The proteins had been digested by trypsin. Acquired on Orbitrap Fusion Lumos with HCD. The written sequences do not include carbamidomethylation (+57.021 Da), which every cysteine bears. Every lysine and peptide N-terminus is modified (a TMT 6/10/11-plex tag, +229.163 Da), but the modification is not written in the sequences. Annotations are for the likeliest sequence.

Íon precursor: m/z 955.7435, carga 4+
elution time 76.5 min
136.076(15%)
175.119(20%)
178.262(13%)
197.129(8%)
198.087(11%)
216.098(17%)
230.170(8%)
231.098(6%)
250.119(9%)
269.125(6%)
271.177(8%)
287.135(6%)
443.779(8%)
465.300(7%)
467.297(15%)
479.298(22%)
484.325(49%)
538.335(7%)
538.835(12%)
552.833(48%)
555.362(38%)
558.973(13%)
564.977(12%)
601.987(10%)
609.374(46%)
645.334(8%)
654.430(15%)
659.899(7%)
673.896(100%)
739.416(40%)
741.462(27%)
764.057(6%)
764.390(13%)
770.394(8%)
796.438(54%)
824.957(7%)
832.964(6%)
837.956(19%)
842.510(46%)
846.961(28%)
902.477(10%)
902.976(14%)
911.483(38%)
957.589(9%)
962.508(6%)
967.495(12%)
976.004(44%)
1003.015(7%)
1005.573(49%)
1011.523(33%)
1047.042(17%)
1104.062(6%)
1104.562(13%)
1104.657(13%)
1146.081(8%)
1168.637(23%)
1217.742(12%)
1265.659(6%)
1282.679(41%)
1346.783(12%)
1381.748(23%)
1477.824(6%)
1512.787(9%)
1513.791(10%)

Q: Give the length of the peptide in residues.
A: A total of 30 residues.

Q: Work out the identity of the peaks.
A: b8 2+ 673.896 | b10 2+ 796.438 | y9 1005.573 | y4 484.325 | b6 2+ 552.833 | y8 842.510 | b7 2+ 609.374 | b13 2+ 976.004 | y11 1282.679 | b9 2+ 739.416 | y5 555.362 | b12 2+ 911.483 | b14 2+ 1011.523 | b11 2+ 846.961 | y7 741.462 | y12 1381.748 | y10 1168.637 | b5 2+ 479.298 | y1 175.119 | b11-H2O 2+ 837.956 | int. NT 216.098 | b15 2+ 1047.042 | y4-NH3 467.297 | imm Y 136.076 | y6 654.430 | b12-NH3 2+ 902.976 | b6 1104.657 | b16 2+ iso1 1104.562 | b13-NH3 2+ 967.495 | b8 1346.783 | b7 1217.742 | int. NT-H2O 198.087 | y13 iso1 1513.791 | b12-H2O 2+ 902.477 | b5 957.589 | y13 1512.787 | cleaved tag 230.170 | b17-NH3 2+ 1146.081 | int. PV 197.129 | y2-NH3 271.177 | b4 2+ 443.779 | b14-NH3 2+ 1003.015 | y5-NH3 538.335 | b9 1477.824 | b16 2+ 1104.062 | y11-NH3 1265.659 | int. ANT 287.135 | int. ANT-H2O 269.125 | int. TE 231.098

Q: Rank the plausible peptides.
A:
1) GKNQAFIEMNTEEAANTMVNYYTSVAPVLR | 0.99

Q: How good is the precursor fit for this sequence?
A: Using the theoretical m/z of 955.7417, one obtains an error of +1.9 ppm.

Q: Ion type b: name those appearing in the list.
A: b4, b5, b6, b7, b8, b9, b10, b11, b12, b13, b14, b15 and b16.

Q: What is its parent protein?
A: Polypyrimidine tract-binding protein 1 (LOC113838085, A0A8C2LBW3), residues 92 to 121; it is shared, with other genes numbering 7.

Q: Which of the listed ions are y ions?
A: y1, y4, y5, y6, y7, y8, y9, y10, y11, y12 and y13.